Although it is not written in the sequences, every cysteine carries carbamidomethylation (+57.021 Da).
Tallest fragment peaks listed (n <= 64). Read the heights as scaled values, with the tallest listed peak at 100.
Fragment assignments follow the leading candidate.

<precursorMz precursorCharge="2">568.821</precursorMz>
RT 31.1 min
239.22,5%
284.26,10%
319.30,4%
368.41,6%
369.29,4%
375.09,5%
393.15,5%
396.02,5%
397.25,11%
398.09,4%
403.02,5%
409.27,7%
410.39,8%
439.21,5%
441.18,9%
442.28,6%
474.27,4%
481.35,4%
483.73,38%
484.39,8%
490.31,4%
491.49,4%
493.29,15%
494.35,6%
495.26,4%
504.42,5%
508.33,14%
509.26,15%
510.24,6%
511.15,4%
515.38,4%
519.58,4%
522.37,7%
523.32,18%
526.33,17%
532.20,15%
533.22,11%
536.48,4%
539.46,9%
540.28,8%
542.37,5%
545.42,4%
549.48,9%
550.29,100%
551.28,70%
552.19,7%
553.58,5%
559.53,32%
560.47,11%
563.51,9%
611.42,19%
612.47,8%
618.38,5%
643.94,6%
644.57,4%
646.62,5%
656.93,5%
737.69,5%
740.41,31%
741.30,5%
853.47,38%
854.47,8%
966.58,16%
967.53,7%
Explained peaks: 611.42: y5+ | 740.41: y6+ | 853.47: y7+ | 966.58: y8+ | 483.73: y8++ | 284.26: b3+ | 397.25: b4+ | 526.33: b5+ | 508.33: b5-H2O+ | 559.53: precursor-H2O++ | 398.09: b4+ isotope | 612.47: y5+ isotope | 741.30: y6+ isotope | 854.47: y7+ isotope | 967.53: y8+ isotope
Suggested sequence: VAIIEPGYFK, secure, 99%
Elemental formula: C56H85N11O14
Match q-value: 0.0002
Observed mass: 1135.627 Da

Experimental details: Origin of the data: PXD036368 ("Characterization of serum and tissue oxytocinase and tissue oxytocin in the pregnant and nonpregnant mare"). Sample source (organism): Equus caballus. Enzymatic digestion was performed using trypsin. The instrument in this experiment was Orbitrap Fusion. Fragment tolerance: 0.5 m/z.